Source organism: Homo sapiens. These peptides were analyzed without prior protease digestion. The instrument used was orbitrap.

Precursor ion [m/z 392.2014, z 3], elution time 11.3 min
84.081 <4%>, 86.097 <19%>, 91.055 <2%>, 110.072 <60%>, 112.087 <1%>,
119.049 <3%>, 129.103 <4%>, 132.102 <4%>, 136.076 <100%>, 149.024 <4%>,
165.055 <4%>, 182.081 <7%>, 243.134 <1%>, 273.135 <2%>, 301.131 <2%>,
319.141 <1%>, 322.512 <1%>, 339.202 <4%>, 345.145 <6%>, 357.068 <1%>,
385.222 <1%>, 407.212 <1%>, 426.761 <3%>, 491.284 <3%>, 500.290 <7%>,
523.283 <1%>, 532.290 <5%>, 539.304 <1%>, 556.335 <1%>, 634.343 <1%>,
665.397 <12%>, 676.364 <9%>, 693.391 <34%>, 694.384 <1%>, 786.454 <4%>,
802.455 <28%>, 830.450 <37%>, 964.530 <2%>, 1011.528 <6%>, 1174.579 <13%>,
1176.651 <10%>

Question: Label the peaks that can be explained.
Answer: {"immonium Y": 136.076, "immonium H": 110.072, "b7": 830.450, "b6": 693.391, "a7": 802.455, "a6": 665.397, "b6-NH3": 676.364, "y1": 182.081, "y2": 345.145, "HY internal": 301.131, "HY-CO internal": 273.135, "b5": 556.335, "b7-NH3(2+)": 407.212, "b5-NH3": 539.304, "immonium R-NH3": 112.087}

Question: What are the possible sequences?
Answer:
* RTRAAHHYY - 99%

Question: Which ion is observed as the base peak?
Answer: The signal at m/z 136.076 corresponds to immonium Y, namely the immonium ion of tyrosine.

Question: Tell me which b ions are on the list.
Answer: b5, b6 and b7.

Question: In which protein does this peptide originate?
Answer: Peroxisomal membrane protein 11A (PEX11A, O75192), residues 120 to 128.

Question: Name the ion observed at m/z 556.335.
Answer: m/z 556.335 is labelled b5, which refers to the first 5 residues (RTRAA), charge 1+.